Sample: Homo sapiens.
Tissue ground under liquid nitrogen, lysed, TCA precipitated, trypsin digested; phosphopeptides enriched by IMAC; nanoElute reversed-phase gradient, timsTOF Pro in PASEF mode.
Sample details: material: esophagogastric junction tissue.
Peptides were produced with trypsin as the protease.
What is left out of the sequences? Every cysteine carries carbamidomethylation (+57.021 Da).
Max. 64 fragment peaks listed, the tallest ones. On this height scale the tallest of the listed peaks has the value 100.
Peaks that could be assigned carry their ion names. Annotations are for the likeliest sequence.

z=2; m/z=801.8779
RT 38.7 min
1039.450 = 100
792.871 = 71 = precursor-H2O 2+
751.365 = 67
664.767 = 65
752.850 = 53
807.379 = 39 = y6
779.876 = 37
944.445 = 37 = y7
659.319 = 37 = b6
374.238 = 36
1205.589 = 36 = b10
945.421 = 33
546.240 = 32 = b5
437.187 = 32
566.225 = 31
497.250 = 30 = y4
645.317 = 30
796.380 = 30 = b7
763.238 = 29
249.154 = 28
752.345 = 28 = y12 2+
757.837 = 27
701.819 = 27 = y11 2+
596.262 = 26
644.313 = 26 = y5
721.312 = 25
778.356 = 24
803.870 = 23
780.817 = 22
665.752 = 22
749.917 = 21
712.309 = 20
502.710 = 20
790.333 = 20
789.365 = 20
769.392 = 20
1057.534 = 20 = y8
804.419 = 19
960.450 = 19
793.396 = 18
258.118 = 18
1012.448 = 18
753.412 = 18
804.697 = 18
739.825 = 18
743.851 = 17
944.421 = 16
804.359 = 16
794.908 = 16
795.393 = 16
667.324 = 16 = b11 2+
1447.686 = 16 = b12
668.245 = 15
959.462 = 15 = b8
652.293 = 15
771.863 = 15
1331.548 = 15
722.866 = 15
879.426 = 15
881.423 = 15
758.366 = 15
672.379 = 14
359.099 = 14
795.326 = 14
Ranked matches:
* VTSEELHYFVQNH (very high)
Formula: C72H103N19O23 | Calculated mass: 1601.7474 Da | Share of listed intensity explained: 27% | Source protein: Cytochrome b-c1 complex subunit 2, mitochondrial (UQCRC2, P22695) | Location: 200-212 | Precursor neutral mass: 1601.741 Da | Residues whose order the peaks leave open: S3-E5